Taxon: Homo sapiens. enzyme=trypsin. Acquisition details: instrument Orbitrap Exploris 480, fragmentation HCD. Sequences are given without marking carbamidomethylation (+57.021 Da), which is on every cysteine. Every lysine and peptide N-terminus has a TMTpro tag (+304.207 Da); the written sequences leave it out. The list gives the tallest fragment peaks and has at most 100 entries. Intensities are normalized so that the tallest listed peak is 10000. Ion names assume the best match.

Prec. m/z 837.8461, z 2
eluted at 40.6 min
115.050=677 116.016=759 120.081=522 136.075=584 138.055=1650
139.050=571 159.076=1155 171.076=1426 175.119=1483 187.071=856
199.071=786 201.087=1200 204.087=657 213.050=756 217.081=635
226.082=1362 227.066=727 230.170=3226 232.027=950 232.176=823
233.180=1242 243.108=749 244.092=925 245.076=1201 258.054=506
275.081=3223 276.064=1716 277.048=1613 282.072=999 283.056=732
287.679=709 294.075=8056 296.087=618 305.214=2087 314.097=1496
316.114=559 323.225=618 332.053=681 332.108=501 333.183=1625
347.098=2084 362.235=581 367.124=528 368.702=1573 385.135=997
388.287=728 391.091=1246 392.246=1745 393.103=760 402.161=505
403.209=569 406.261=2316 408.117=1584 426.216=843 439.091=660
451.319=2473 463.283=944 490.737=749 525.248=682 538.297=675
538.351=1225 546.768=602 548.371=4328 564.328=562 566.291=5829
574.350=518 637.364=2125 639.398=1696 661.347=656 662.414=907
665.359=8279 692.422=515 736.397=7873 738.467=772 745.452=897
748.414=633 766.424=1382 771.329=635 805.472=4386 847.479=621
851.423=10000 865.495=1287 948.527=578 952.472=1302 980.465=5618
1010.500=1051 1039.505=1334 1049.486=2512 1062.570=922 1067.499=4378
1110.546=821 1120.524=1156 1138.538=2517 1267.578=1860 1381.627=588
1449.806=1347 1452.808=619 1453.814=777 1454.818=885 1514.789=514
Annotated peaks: {"159.076": "int. SA", "187.071": "int. AD", "199.071": "int. ES-H2O", "201.087": "int. AE", "217.081": "int. ES", "226.082": "int. EN-H2O", "227.066": "int. DE-H2O", "244.092": "int. EN", "245.076": "int. DE", "275.081": "int. NC", "276.064": "y2-H2O", "294.075": "y2", "305.214": "intact tag", "314.097": "int. DES-H2O", "316.114": "int. ADE", "332.108": "int. DES", "391.091": "y3-NH3", "402.161": "int. SAEN", "406.261": "b1", "408.117": "y3", "538.297": "a2", "566.291": "b2", "637.364": "a3", "665.359": "b3", "736.397": "b4", "851.423": "b5", "952.472": "a6", "980.465": "b6", "1039.505": "a7", "1049.486": "b7-H2O", "1067.499": "b7", "1110.546": "a8", "1120.524": "b8-H2O", "1138.538": "b8", "1267.578": "b9", "1381.627": "b10"}
Peptide matches:
#1 TCVADESAENCD (firm, 99%)
Formula: C58[13C]7H104N16[15N]2O29S2
Calculated mass: 1673.6834 Da
Share of listed intensity explained: 57%
Bond coverage: 10 of 11
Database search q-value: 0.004
Protein match: Albumin (ALB, P02768)
Protein positions: 76-87
Observed mass: 1673.678 Da
Residues whose order the peaks leave open: C11-D12